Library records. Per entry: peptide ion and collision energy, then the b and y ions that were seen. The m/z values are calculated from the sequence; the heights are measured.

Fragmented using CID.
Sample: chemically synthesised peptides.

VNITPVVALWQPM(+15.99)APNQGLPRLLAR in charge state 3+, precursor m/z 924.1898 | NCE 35
* 327.203 <1> b3
* 428.250 <6> b4
* 617.873 <1> y11 2+
* 723.440 <2> b7
* 775.435 <10> y14 2+
* 794.477 <3> b8
* 839.464 <12> y15 2+
* 895.584 <3> y8
* 907.561 <6> b9
* 932.504 <6> y16 2+
* 989.046 <11> y17 2+
* 1024.565 <15> y18 2+
* 1074.099 <8> y19 2+
* 1093.641 <3> b10
* 1123.633 <3> y20 2+
* 1172.160 <100> y21 2+
* 1221.699 <3> b11
* 1222.683 <31> y22 2+
* 1279.225 <12> y23 2+
* 1336.247 <1> y24 2+

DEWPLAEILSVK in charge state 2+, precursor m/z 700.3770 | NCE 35
* 245.077 <6> b2
* 246.181 <1> y2
* 333.213 <6> y3
* 431.156 <23> b3
* 446.297 <3> y4
* 485.303 <7> y9 2+
* 528.209 <4> b4
* 559.381 <5> y5
* 578.342 <55> y10 2+
* 641.293 <7> b5
* 642.864 <5> y11 2+
* 688.424 <12> y6
* 712.330 <3> b6
* 759.461 <6> y7
* 841.373 <3> b7
* 872.545 <3> y8
* 954.457 <3> b8
* 969.598 <100> y9
* 1067.541 <9> b9
* 1154.573 <2> b10
* 1155.677 <9> y10
* 1253.641 <2> b11

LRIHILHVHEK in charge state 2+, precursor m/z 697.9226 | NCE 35
* 270.192 <3> b2
* 276.155 <7> y2
* 383.277 <2> b3
* 413.214 <24> y3
* 442.285 <9> b7 2+
* 491.819 <8> b8 2+
* 512.283 <20> y4
* 520.335 <8> b4
* 560.349 <38> b9 2+
* 563.330 <2> y9 2+
* 624.870 <100> b10 2+
* 633.419 <65> b5
* 641.381 <2> y10 2+
* 649.342 <19> y5
* 746.504 <27> b6
* 762.426 <17> y6
* 875.510 <6> y7
* 883.562 <29> b7
* 982.631 <72> b8
* 1012.569 <4> y8
* 1119.690 <15> b9
* 1125.653 <6> y9
* 1248.732 <1> b10

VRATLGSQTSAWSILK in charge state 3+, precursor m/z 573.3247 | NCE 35
* 260.197 <17> y2
* 343.203 <8> b7 2+
* 373.281 <17> y3
* 402.734 <17> y7 2+
* 407.233 <25> b8 2+
* 453.258 <33> y8 2+
* 457.756 <92> b9 2+
* 460.313 <50> y4
* 501.272 <50> b10 2+
* 517.287 <17> y9 2+
* 536.791 <92> b11 2+
* 541.346 <25> b5
* 560.803 <33> y10 2+
* 598.367 <25> b6
* 629.831 <50> b12 2+
* 645.856 <17> y12 2+
* 646.392 <100> y5
* 673.347 <17> b13 2+
* 685.399 <33> b7
* 717.429 <83> y6
* 729.889 <50> b14 2+
* 786.431 <75> b15 2+
* 804.461 <92> y7
* 813.458 <25> b8
* 905.509 <50> y8